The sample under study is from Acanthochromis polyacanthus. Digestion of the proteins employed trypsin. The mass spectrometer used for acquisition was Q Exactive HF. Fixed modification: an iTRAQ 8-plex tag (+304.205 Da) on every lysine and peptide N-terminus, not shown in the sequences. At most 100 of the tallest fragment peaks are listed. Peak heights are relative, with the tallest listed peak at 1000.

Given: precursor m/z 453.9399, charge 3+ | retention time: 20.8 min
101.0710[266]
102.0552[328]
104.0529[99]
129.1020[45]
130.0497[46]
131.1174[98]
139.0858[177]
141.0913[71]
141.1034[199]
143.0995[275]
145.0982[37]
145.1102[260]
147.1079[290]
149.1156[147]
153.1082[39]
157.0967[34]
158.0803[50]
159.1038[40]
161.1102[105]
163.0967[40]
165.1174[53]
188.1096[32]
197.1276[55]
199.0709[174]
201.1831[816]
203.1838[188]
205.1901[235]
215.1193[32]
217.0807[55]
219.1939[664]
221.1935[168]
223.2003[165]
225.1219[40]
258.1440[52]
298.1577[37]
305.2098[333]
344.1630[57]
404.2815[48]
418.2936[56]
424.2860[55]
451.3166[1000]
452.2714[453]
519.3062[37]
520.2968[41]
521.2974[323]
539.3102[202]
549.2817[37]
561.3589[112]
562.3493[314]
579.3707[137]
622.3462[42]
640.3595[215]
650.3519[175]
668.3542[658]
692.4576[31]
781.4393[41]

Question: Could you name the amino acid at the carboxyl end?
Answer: Lysine, written K.

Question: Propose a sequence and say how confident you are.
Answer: SEFLAGK (prob. 85%); alternatively SFELAGK (prob. 5%)
These differ by one swap of neighbours.

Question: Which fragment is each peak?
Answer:
451.32	y_1
668.35	b_3
305.21	intact tag
102.06	imm E
562.35	y_3-17
640.36	a_3
650.35	b_3-18
579.37	y_3
781.44	b_4
692.46	y_4

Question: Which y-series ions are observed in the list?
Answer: y1, y3 and y4.

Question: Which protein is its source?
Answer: Microtubule-associated protein futsch-like (A0A3Q1GEZ7), residues 1047 to 1053.